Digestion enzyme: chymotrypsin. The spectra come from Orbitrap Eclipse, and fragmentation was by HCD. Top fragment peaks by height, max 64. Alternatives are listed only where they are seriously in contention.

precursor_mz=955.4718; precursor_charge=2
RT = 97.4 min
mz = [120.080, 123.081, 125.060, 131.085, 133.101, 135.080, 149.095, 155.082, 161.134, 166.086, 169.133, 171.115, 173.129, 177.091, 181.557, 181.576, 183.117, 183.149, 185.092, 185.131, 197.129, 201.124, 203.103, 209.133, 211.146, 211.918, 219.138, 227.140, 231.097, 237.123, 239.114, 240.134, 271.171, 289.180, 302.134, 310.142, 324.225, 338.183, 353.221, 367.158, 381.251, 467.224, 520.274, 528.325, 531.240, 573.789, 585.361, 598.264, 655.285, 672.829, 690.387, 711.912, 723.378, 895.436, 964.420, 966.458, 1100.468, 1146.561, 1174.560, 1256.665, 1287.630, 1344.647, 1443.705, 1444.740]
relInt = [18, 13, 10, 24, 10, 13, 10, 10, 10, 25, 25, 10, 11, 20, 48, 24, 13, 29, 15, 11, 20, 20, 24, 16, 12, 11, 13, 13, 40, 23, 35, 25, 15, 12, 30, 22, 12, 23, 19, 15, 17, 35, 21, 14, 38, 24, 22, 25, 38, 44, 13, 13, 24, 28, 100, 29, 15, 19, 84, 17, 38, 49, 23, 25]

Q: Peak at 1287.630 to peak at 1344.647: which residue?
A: Gap of 57.017 observed, consistent with residue mass 57.021 for glycine (G).

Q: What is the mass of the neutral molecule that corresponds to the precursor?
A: 1908.929 Da = 2 × (m/z − 1.00728).

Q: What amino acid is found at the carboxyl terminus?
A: F, that is, phenylalanine.

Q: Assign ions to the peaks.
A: 166.086: y1 +F, 237.123: y2 +A, 239.114: b2 +TH, 338.183: b3 +V, 467.224: b4 +E, 598.264: b5 +M, 655.285: b6 +G, 964.420: b9 +PPD, 531.240: b10^2+ +P, 1174.560: b11 +I, 1287.630: b12 +L, 1344.647: b13 +G, 672.829: b13^2+, 1443.705: b14 +V, 1146.561: a11, 302.134: int. TEA, 324.225: int. PIL, 367.158: int. GPPD, 381.251: int. PILG, 520.274: int. PPDPI, 120.080: imm F

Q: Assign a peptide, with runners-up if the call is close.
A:
1. THVEMGPPDPILGVTEAF, confident

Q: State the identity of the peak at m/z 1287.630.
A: Ion b12 is the peak at m/z 1287.630: the first 12 residues (THVEMGPPDPIL), charge 1+.

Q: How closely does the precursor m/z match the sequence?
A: Referenced to the computed m/z of 955.4719, the error is -0.1 ppm.